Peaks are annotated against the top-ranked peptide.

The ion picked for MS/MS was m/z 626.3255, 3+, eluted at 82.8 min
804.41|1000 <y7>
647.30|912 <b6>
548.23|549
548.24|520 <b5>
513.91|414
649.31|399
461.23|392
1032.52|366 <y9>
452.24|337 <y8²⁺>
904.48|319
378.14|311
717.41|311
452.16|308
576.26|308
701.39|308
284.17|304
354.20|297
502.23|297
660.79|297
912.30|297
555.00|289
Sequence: VADDFVVVEVSDNVELK
Conf.: high, 90%
Calculated mass: 1875.9466 Da
Precursor mass error: +4.3 ppm
Bond coverage: 5 of 16
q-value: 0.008
Order not fixed by the main ion series: V1-F5, S11-K17

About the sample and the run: The digesting enzyme was trypsin. Acquisition was done on timsTOF HT.